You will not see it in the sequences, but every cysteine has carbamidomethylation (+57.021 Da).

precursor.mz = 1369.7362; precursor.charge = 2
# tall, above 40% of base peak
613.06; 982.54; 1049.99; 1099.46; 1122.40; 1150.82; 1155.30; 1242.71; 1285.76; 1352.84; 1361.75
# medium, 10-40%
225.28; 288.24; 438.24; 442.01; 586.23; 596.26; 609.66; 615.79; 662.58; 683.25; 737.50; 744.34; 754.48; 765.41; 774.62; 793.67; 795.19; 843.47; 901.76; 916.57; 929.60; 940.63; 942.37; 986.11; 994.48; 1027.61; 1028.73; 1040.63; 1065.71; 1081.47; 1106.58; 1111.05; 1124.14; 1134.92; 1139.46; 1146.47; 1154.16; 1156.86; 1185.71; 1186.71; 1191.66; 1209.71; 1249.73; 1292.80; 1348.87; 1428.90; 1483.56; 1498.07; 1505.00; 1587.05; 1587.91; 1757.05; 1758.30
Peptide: GIAQGDVILDVAGTSVSKPSEVQAQIR
Confidence in the match: near certain, 98%
Lower-ranked matches: none
Mods: none
Elemental formula: C117H200N34O41
Calculated monoisotopic mass: 2737.4610 Da
Bonds covered: 13 of 26
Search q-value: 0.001
Neutral mass: 2737.458 Da
Peak labels: {"y20(2+)": 1049.99, "y11": 1242.71, "y21(2+)": 1099.46, "b10": 982.54, "y9": 1027.61, "y7": 843.47, "y9 13C": 1028.73, "y15": 1587.05, "b8": 754.48, "b11": 1081.47, "y15 13C": 1587.91, "b13-H2O": 1191.66, "y22(2+)": 1156.86, "y14(2+)": 765.41, "y17": 1757.05, "y20-H2O(2+)": 1040.63, "b13": 1209.71, "y2": 288.24, "y13": 1428.90}

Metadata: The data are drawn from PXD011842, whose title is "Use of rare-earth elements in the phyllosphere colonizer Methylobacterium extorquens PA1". The sample material stems from Methylorubrum extorquens PA1. Sample conditions: strain: PA1; material: bacterial cells. Digestion of the proteins employed trypsin. The instrument in this experiment was Orbitrap Fusion; ions were fragmented by HCD. The fragment scans are low resolution (about ±0.5 m/z).